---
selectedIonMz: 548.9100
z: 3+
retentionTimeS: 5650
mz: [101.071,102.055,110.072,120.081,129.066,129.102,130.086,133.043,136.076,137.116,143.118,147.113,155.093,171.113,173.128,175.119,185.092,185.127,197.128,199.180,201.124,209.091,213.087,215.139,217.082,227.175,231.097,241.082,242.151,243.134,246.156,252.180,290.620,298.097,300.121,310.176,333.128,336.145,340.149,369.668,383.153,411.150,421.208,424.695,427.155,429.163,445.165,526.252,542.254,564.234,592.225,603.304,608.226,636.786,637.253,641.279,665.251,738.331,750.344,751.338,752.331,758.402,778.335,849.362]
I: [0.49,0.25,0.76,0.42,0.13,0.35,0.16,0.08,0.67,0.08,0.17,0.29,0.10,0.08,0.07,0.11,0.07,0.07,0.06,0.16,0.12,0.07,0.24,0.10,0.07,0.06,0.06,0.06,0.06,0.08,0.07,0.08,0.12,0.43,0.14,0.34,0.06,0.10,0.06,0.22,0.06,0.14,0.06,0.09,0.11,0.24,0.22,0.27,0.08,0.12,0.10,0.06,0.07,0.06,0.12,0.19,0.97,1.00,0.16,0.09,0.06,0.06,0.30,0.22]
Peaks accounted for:
immonium Q	101.071
immonium E	102.055
immonium H	110.072
immonium F	120.081
y1-H2O	129.102
y1-NH3	130.086
immonium C(cam)	133.043
immonium Y	136.076
int. GL-CO	143.118
y1	147.113
int. GL	171.113
int. PD-CO	185.092
int. PD	213.087
int. SE	217.082
int. LQ	242.151
b2	298.097
int. PDS	300.121
y2	310.176
b5 2+	333.128
y6 2+	369.668
y3-H2O	421.208
y7-H2O 2+	424.695
b3-H2O	427.155
int. PDSE	429.163
b3	445.165
y4	526.252
int. PDSEY	592.225
b4	608.226
a5	637.253
y5	641.279
b5	665.251
y6	738.331
a6	750.344
b6	778.335
y7-NH3	849.362
Ranking:
- HC(+57.02)FYGLQPDSEYK isolated at M+1 | 0.90
Modifications: carbamidomethylation on C2
Theoretical neutral mass: 1642.7086 Da
Intensity explained: 79%
Bond coverage: 10 of 12
From protein: Collagen alpha-1(XIV) chain (COL14A1, Q05707)
Residues: 972-984
Organism: Homo sapiens
Precursor neutral mass: 1643.708 Da (M+1 peak)
Residues whose order the peaks leave open: H1-C2, S10-E11

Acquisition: Sample from Homo sapiens. Recorded for this sample: material: formalin-fixed paraffin-embedded tumor tissue; clinical group: diffuse large B-cell lymphoma; mixed: patient tumor and super-SILAC cell line standard; extract: tryptic peptides, strong anion exchange fractionation. The digesting enzyme was trypsin. The technique used to fragment the peptides was HCD.